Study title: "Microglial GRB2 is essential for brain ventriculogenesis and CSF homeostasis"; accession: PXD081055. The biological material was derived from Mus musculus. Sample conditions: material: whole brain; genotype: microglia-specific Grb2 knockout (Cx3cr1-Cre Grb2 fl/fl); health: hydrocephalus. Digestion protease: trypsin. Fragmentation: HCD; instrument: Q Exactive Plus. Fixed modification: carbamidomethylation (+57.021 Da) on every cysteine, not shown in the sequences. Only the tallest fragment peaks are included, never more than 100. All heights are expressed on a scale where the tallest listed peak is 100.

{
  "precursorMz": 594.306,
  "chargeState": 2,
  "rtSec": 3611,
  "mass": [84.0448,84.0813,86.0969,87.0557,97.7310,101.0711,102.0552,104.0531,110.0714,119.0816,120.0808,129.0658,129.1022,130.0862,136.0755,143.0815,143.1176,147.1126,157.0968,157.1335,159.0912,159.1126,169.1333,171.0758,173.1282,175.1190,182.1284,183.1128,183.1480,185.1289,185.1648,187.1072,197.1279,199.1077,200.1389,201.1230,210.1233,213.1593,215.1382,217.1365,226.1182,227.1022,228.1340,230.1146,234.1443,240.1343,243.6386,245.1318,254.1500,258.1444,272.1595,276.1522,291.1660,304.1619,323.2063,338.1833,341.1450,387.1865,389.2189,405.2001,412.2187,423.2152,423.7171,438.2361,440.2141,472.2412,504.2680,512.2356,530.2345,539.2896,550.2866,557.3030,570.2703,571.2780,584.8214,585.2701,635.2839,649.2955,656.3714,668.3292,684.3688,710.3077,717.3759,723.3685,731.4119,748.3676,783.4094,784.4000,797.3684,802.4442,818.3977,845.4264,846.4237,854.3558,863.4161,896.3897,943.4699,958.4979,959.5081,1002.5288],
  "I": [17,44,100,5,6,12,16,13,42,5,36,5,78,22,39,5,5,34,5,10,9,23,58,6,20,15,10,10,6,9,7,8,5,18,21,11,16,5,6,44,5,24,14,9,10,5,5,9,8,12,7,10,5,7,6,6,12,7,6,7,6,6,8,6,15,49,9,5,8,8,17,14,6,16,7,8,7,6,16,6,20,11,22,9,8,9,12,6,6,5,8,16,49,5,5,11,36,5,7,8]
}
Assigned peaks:
mz,ion
147.11,y(1)+
276.15,y(2)+
405.20,y(3)+
504.27,y(4)+
717.38,y(6)+
846.42,y(7)+
423.72,y(7)++
943.47,y(8)+
472.24,y(8)++
245.13,b(2)+
585.27,b(5)+
783.41,b(7)+
129.10,y(1)-H2O+
130.09,y(1)-NH3+
258.14,y(2)-H2O+
387.19,y(3)-H2O+
217.14,a(2)+
341.15,int. PEN
440.21,int. PENV
668.33,int. PENVVE
84.04,imm E-H2O
84.08,imm K-NH3
86.10,imm L/I
87.06,imm N
102.06,imm E
104.05,imm M
What it could be:
#1 LMPENVVEEK 99%
Modifications: none | Calculated mass: 1186.5904 Da | Explained intensity: 44% | Bond coverage: 8 of 9 | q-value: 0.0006 | Protein's organism: Mus musculus | Observed mass: 1186.597 Da | Peptide ends: one end was not made by the enzyme